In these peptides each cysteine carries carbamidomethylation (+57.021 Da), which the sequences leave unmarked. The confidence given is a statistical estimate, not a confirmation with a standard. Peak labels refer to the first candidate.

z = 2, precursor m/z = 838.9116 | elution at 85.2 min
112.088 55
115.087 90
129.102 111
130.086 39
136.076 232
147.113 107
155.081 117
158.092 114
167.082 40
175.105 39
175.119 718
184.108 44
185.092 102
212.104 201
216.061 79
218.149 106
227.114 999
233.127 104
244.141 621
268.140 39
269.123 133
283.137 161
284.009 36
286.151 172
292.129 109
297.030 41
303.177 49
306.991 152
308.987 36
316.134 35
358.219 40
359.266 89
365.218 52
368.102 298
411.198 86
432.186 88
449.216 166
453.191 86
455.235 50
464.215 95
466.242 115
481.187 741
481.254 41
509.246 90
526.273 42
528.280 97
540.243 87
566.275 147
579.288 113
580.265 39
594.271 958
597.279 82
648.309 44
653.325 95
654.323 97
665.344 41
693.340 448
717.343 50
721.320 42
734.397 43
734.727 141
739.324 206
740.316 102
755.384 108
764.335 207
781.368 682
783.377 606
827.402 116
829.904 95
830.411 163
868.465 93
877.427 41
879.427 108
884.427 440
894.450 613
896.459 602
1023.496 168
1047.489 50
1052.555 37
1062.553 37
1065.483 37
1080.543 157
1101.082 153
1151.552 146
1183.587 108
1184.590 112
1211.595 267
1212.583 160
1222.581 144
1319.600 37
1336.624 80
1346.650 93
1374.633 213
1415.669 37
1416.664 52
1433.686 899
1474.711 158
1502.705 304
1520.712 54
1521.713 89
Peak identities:
ion	m/z
immonium R-NH3	112.088
immonium Y	136.076
y1-NH3	158.092
int. PS-H2O	167.082
y1	175.119
int. PN-CO	184.108
int. PS	185.092
int. PN	212.104
b2-NH3	227.114
b2	244.141
int. PNA	283.137
y2-NH3	286.151
int. YQ	292.129
y2	303.177
int. PSM	316.134
int. PNAQ	411.198
y3-NH3	449.216
b4	455.235
y3	466.242
b5-NH3	509.246
b5	526.273
int. PNAQE	540.243
y4	597.279
int. PNAQEL	653.325
b6	654.323
y12(2+)	717.343
a7	755.384
y6-NH3	764.335
y6	781.368
b7	783.377
precursor-H2O(2+)	829.904
precursor-H2O(2+)+i	830.411
a8	868.465
y7-NH3	877.427
b8-NH3	879.427
y7	894.450
b8	896.459
y8	1023.496
a10	1052.555
b10	1080.543
y9	1151.552
a11	1183.587
a11+i	1184.590
b11	1211.595
y10	1222.581
y11-NH3	1319.600
y11	1336.624
a12	1346.650
b12	1374.633
y12-H2O	1415.669
y12-NH3	1416.664
y12	1433.686
a13	1474.711
b13	1502.705
Peptide: SRPNAQELPSMYQR
Confidence in the match: very high
Other contenders: none close
Mods: none; Molecular formula: C70H113N23O23S; Calculated monoisotopic mass: 1675.8100 Da; Share of listed intensity explained: 63%; Bonds covered: 11 of 13; Protein: Prohibitin-2 (PHB2, Q99623); Position in protein: 110-123; Measured neutral mass: 1675.809 Da; Order taken from the database: S1-R2, P9-S10

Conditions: The sample was prepared from Homo sapiens. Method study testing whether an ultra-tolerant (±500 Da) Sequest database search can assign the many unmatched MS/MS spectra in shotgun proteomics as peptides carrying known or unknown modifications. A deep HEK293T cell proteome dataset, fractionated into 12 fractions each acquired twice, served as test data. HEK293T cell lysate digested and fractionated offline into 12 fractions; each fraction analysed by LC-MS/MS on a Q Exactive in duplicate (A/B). Conditions of this sample: strain: HEK293T; material: cells; method: Q Exactive, data-dependent MS/MS. The peptide ions were fragmented by HCD.